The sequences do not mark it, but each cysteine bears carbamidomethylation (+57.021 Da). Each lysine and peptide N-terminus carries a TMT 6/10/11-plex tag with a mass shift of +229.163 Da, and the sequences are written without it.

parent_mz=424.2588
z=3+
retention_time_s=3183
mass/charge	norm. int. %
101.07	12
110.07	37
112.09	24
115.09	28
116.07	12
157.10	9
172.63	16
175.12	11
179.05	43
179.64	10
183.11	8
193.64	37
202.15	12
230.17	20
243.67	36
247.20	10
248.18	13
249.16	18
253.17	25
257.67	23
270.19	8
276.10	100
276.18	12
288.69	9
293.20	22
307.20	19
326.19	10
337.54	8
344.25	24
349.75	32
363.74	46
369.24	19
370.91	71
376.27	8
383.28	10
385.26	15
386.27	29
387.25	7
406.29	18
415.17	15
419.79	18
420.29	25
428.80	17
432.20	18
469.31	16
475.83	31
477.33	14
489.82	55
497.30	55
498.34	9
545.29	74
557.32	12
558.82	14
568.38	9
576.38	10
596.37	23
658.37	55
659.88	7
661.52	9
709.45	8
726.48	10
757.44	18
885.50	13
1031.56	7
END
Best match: RQVLIRPC
Assignment confidence: very high
Next best: -
PTMs: only the fixed ones
Formula: C52[13C]4H100N17[15N]O13S
Calculated mass: 1269.7543 Da
Bonds covered: 7 of 7
Protein: Small ribosomal subunit protein uS8 (Rps15a, P62245)
Residues: 23-30
Organism: Mus musculus
Measured neutral mass: 1269.755 Da
Peptide ends: one end was not made by the enzyme
Order taken from the database: none
Peaks accounted for:
101.07 imm. Q
112.09 imm. R-NH3
179.05 y1
193.64 b1++
230.17 cleaved tag
249.16 b2-NH3++
257.67 b2++
270.19 internal IR
276.10 y2
307.20 b3++
363.74 b4++
383.28 internal LIR
386.27 b1
415.17 y3-NH3
420.29 b5++
432.20 y3
489.82 b6-NH3++
497.30 b2-NH3
498.34 b6++
545.29 y4
596.37 b3-NH3
658.37 y5
709.45 b4-NH3
726.48 b4
757.44 y6
885.50 y7

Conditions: The sample was obtained from Mus musculus. The sample: material: primary lung fibroblasts; tmt channels: control, hypoosmotic, hyperosmotic, low temperature, high temperature (duplicates) mixed in one run. Peptides were produced with trypsin as the protease. Spectra were acquired by HCD fragmentation; the instrument was Q Exactive.